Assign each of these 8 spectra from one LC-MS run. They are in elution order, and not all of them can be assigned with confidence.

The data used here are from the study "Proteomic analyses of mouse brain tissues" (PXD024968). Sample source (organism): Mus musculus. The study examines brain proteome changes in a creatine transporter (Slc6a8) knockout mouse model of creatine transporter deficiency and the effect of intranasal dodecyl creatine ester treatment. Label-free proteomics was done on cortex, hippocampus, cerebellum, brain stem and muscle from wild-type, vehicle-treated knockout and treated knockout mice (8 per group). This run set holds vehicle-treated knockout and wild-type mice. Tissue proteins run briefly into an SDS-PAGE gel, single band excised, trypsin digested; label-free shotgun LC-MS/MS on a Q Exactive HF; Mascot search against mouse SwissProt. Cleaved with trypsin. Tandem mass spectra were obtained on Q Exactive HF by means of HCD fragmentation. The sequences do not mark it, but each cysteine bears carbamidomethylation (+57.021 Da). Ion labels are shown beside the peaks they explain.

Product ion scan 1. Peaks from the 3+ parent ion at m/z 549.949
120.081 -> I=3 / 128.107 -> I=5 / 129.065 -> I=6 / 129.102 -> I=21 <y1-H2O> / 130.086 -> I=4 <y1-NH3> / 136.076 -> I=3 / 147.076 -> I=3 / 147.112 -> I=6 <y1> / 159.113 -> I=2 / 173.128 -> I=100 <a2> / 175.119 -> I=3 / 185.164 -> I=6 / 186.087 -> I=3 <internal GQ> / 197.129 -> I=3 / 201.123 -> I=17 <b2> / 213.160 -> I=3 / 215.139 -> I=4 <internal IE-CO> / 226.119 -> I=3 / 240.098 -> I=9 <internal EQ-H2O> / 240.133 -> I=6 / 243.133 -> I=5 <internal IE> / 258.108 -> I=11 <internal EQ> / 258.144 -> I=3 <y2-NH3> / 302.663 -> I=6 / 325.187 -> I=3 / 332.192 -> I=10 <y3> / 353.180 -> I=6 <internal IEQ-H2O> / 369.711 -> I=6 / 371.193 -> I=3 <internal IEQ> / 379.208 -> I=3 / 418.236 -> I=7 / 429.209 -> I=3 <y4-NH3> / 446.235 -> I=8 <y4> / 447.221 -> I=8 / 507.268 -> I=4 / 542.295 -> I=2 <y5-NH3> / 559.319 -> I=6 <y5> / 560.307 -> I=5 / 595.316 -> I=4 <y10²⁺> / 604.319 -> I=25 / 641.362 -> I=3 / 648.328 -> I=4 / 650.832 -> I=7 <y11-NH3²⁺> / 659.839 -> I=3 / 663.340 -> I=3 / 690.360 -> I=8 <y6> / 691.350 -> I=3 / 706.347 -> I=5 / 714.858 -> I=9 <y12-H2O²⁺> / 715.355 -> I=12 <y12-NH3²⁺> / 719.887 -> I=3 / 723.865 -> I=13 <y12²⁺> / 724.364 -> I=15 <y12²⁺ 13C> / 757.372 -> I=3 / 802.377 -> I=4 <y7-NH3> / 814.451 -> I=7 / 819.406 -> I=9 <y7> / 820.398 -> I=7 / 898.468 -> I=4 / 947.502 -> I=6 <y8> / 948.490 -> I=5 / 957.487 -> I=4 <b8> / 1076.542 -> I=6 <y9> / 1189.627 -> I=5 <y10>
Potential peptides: {"SIEQLEKEMLNGQK via the M+1 peak": "55%", "SIEQ[+0.9840]LEKEMLNGQK": "35%"}
Source protein: Glycerol-3-phosphate dehydrogenase [NAD(+)], cytoplasmic (Gpd1, P13707)

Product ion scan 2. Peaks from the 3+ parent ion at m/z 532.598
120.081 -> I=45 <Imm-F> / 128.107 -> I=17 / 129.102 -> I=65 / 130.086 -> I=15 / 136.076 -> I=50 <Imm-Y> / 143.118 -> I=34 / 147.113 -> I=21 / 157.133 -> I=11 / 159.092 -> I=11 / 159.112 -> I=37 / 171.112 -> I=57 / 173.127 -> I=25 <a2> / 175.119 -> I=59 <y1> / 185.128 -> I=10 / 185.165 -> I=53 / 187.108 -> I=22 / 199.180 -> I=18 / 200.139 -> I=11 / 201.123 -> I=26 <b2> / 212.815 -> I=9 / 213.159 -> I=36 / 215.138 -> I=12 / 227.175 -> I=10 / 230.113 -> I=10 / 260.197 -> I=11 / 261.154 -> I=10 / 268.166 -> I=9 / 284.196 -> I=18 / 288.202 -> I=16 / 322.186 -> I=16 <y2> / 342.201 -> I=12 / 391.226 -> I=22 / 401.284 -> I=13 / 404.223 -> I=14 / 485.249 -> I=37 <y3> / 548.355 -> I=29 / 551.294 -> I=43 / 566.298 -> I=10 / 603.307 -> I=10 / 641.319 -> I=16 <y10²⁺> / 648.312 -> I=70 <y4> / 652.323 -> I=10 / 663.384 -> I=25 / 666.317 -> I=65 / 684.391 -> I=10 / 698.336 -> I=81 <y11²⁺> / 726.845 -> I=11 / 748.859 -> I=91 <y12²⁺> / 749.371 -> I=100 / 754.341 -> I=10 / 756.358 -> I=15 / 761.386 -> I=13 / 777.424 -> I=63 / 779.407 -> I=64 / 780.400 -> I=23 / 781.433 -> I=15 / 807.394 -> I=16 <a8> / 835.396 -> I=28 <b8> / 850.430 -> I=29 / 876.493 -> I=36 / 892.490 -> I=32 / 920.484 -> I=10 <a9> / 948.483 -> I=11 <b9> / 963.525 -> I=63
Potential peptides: {"VTNLQEGAIYYFR + a sodium ion in place of a proton (+21.982 Da) (site open)": "90%"}
Source protein: Titin (Ttn, A2ASS6)

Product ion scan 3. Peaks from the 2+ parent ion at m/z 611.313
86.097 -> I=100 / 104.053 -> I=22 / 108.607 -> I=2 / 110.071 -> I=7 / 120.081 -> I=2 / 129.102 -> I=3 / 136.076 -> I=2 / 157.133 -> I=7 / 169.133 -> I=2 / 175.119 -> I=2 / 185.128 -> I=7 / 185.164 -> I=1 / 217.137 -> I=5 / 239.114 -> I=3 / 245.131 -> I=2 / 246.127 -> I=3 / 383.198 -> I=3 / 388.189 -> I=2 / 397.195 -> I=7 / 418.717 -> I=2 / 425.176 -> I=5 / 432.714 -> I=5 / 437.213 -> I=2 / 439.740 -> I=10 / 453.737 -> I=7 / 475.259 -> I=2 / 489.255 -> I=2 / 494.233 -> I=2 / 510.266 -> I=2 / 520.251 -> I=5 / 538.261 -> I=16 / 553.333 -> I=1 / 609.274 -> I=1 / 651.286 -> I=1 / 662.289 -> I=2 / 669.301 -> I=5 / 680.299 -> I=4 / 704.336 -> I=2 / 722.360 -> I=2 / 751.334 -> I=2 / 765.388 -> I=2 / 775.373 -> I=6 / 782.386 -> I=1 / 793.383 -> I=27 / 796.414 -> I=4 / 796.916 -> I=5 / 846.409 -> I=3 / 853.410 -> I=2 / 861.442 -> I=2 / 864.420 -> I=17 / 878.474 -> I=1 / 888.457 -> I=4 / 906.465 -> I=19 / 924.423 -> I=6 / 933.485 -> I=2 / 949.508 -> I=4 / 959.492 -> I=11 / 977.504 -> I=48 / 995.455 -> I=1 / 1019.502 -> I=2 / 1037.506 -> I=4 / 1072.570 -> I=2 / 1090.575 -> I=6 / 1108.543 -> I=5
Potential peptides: unassigned

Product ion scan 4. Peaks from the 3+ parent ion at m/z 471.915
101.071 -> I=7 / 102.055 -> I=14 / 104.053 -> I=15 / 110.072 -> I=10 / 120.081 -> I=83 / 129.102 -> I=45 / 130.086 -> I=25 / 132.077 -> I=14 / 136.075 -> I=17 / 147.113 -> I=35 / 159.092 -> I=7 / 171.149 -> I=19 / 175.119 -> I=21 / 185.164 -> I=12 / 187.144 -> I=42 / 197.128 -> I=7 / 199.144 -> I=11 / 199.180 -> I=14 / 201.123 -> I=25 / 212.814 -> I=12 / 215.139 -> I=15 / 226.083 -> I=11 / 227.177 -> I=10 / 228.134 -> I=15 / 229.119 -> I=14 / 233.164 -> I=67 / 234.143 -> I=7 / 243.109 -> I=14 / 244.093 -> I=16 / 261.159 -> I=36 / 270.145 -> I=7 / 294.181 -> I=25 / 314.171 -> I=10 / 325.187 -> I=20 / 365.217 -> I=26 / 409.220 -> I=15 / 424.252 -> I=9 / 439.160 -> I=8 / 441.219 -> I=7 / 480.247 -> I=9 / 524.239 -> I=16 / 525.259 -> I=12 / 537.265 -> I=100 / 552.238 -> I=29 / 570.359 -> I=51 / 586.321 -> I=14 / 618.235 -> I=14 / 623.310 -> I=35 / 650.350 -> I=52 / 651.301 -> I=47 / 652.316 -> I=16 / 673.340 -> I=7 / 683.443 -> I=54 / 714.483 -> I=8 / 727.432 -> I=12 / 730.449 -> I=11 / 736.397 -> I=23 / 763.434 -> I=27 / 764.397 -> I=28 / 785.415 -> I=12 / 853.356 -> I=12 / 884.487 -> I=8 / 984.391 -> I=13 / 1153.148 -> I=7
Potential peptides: unknown

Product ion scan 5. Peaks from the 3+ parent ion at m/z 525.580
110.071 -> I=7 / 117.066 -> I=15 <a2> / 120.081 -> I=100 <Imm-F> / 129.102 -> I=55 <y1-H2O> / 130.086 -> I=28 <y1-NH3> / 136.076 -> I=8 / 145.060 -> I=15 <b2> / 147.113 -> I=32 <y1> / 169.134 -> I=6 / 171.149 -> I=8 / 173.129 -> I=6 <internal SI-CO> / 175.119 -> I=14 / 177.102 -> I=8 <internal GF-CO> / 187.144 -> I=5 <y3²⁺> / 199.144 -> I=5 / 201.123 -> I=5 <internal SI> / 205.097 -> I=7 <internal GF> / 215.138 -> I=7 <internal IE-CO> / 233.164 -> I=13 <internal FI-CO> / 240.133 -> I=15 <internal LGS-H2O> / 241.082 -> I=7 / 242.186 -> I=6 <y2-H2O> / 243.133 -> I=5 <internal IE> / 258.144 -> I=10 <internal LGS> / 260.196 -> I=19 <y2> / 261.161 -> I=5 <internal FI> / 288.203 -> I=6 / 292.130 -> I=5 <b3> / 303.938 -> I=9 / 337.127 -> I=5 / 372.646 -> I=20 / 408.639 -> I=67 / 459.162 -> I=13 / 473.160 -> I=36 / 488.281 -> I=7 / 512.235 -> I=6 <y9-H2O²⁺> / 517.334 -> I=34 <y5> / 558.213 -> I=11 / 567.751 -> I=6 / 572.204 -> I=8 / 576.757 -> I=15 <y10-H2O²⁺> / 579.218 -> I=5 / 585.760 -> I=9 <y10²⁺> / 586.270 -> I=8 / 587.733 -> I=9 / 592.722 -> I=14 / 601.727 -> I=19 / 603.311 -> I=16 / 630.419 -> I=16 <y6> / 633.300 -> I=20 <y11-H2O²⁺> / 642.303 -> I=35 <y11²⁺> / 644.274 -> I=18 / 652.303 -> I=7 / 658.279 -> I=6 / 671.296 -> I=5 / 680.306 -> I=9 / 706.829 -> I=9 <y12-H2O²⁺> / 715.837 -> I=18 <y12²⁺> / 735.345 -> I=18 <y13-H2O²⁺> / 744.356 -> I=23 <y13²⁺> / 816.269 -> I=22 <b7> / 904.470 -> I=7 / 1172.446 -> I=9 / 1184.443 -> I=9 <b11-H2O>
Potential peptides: {"SGFIEEDELGSILK with a calcium ion in place of two protons (+37.947 Da); the site is not settled": "90%"}
Source protein: Parvalbumin alpha (Pvalb, P32848)

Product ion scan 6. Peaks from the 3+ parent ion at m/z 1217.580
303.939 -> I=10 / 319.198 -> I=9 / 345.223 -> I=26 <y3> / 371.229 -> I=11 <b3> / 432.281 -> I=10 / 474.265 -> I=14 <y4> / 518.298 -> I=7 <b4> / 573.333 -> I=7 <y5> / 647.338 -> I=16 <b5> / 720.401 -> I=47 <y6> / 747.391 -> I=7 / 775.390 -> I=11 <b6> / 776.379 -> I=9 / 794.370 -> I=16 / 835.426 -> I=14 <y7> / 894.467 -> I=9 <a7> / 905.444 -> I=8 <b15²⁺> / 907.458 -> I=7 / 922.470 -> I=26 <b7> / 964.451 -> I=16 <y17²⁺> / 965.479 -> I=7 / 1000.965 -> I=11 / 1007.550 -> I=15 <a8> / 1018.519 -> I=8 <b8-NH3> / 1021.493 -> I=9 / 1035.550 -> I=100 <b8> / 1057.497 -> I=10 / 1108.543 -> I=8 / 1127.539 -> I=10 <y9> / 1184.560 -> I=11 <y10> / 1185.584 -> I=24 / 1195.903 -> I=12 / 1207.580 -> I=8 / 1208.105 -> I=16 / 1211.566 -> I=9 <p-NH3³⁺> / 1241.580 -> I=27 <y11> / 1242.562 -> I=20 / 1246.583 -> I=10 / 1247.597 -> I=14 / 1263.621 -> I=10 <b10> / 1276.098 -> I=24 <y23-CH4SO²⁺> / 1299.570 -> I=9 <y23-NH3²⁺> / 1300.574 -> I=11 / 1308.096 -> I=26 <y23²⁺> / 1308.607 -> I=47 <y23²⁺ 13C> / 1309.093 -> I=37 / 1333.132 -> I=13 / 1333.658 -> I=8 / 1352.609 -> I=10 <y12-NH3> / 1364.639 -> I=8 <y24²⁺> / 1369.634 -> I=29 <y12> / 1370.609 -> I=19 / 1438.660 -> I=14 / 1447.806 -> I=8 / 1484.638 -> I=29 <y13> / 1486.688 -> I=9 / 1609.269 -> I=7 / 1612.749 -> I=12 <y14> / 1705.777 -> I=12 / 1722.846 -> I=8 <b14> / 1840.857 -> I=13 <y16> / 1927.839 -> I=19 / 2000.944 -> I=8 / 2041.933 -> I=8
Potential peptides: {"KIEFEQFLPMM[+15.9949]QAISNNKDQGGYEDFVEGLR via the M+1 peak": "90%"}
Chemical formula: C161H245N41O52S2
Source protein: Myosin light chain 1/3, skeletal muscle isoform (Myl1, P05977)

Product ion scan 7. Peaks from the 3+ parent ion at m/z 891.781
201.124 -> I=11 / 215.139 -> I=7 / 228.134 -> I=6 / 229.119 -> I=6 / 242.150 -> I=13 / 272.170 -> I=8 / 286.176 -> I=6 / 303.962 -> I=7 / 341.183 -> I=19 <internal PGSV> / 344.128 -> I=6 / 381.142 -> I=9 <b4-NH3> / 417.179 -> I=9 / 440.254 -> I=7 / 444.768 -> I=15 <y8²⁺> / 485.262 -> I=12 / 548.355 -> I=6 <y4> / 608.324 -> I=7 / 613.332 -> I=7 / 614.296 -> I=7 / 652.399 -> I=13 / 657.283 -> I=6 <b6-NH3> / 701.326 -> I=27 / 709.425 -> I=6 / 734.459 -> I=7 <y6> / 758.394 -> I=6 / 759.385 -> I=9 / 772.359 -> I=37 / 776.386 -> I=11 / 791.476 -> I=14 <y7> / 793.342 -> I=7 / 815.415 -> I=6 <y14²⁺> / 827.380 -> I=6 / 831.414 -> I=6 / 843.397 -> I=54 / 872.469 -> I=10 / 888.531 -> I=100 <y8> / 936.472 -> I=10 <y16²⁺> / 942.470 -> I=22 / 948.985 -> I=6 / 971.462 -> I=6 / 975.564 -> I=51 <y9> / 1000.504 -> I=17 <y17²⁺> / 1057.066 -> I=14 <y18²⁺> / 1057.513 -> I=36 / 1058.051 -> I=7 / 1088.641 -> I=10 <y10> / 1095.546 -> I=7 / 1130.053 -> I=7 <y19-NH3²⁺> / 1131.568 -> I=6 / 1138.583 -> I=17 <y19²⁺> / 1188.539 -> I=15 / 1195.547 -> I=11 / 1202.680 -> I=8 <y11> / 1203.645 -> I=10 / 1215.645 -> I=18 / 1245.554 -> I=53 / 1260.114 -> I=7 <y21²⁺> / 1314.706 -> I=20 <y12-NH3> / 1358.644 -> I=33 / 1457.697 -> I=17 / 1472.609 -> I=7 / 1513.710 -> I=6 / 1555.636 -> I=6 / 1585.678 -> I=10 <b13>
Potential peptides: {"GPNEYIQEIEFENLSPGSVIIFR + a sodium ion in place of a proton (+21.982 Da) (site open)": "90%"}
Source protein: Glycogen debranching enzyme (Agl, F8VPN4)
Apparently also in the isolation window: TAIQAAGYPDKVVIGMDVAASEFYR (3+), giving b3 286.176, b7 613.332, y4 614.296, y5 701.326, y6 772.359, y7 843.397, y8 942.470, y10 1188.539, y11 1245.554, y12 1358.644

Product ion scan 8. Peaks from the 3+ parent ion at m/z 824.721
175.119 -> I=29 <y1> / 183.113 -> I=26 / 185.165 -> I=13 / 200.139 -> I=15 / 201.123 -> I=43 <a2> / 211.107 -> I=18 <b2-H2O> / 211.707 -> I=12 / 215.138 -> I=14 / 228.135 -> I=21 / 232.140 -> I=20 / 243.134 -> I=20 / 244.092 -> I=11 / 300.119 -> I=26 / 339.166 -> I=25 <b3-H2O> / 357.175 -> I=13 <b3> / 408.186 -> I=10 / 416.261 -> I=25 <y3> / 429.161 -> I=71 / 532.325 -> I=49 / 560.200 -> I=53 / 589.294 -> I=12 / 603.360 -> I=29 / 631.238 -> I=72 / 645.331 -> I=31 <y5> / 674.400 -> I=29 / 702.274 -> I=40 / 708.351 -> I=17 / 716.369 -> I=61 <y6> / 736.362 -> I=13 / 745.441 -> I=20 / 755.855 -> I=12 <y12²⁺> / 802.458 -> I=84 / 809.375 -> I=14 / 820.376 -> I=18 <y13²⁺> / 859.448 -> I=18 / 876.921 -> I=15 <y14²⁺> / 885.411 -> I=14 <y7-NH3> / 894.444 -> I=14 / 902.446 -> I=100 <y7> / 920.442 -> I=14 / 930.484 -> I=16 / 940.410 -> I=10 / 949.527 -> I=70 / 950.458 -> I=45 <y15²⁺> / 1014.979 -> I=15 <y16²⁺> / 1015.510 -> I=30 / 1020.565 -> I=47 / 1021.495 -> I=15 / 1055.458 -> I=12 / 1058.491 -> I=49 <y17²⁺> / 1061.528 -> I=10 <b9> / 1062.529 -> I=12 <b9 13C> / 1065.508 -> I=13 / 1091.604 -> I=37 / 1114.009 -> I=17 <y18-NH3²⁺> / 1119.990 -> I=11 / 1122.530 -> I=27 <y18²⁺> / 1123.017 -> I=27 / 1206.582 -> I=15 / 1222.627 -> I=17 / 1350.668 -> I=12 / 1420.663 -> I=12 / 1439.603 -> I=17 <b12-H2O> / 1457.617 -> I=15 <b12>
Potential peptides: {"EVQSEFIEVMNEIWANDQIR, carrying a sodium ion in place of a proton (+21.982 Da) at an undetermined site": "90%"}
Source protein: Trifunctional enzyme subunit alpha, mitochondrial (Hadha, Q8BMS1)